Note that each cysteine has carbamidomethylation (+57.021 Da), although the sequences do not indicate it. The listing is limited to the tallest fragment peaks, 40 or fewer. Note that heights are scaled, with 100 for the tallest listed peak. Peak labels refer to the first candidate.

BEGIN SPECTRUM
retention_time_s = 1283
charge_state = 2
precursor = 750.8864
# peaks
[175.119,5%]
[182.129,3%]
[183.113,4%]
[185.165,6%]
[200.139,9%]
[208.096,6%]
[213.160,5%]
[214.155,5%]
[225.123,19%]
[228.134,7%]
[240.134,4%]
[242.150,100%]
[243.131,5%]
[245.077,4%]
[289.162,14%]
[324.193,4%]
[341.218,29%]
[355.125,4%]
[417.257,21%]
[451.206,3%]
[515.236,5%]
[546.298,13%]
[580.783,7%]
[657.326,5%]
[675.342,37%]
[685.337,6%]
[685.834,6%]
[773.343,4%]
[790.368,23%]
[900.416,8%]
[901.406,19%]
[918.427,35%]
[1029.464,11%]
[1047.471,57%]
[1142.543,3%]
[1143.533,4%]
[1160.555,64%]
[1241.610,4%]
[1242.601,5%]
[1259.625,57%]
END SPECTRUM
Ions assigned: 175.119: y1 | 289.162: y3 | 417.257: y4 | 546.298: y5 | 675.342: y6 | 790.368: y7 | 918.427: y8 | 1047.471: y9 | 1160.555: y10 | 580.783: y10^2 | 1259.625: y11 | 242.150: b2 | 341.218: b3 | 657.326: y6-H2O | 773.343: y7-NH3 | 900.416: y8-H2O | 901.406: y8-NH3 | 451.206: y8-NH3^2 | 1029.464: y9-H2O | 515.236: y9-H2O^2 | 1142.543: y10-H2O | 1143.533: y10-NH3 | 1241.610: y11-H2O | 1242.601: y11-NH3 | 685.337: y12-H2O^2 | 685.834: y12-NH3^2 | 225.123: b2-NH3 | 324.193: b3-NH3 | 214.155: a2 | 185.165: int. VL-CO | 200.139: int. QV-CO | 213.160: int. VL | 228.134: int. QV | 245.077: int. DE
Likeliest peptide: IQVLEQDEEKGGR (99%)
Mass error: +0.2 ppm; Species: Madurella mycetomatis; Measured neutral mass: 1499.758 Da

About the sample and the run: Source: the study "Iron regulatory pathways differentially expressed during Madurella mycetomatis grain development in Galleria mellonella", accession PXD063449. Derived from Madurella mycetomatis. Experimental condition: strain: MM55; material: mycelia; treatment: iron limitation; time: 7 days; medium: iron-deplete yeast nitrogen base with glucose and glutamine, pH 6.5; extract: SDS lysate, FASP tryptic digest. Protease: trypsin. Tandem mass spectra were obtained on Q Exactive by means of HCD fragmentation.